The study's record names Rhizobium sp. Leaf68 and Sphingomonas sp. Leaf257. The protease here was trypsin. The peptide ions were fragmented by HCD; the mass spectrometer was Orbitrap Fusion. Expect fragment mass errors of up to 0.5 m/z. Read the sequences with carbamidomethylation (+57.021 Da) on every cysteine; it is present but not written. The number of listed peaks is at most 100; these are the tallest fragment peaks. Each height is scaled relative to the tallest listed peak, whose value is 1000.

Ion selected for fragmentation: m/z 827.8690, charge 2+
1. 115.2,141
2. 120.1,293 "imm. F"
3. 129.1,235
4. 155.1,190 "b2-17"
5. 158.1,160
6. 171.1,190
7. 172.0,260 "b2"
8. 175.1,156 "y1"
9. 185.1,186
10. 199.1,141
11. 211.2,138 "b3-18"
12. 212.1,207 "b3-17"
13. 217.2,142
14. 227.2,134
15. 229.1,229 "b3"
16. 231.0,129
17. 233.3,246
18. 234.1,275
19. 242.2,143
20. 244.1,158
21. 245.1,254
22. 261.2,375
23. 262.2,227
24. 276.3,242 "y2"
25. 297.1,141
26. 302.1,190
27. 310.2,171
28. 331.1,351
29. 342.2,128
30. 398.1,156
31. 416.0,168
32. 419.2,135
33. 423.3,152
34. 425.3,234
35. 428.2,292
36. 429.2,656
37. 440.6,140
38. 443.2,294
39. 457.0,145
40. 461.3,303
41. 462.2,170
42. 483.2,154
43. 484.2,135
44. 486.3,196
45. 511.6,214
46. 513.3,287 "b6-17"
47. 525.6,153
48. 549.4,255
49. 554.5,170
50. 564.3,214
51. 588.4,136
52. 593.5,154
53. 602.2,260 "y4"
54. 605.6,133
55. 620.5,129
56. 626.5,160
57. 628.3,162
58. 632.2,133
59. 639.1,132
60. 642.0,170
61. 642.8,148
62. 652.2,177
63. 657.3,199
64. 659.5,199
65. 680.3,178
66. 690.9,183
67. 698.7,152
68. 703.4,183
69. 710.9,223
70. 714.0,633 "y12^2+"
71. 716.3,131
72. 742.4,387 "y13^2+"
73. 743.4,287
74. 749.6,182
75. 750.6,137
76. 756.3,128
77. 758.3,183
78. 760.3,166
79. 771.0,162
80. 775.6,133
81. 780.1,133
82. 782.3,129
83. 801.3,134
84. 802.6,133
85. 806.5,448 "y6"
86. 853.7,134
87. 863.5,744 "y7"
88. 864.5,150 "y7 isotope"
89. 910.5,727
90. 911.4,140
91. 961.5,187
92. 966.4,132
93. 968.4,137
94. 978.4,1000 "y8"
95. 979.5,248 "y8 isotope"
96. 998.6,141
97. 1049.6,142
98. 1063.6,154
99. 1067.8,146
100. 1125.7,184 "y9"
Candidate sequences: {"NGGPFGFN(deam)GGFYYTR": "98%"}
Molecular formula: C78H99N19O22 | Calculated monoisotopic mass: 1653.7212 Da | Error: +1.4 ppm | Matched intensity: 28% | Bonds covered: 9 of 14 | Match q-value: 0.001 | Neutral mass: 1653.723 Da | Order not fixed by the main ion series: N1-G2, P4-G6, G10-F11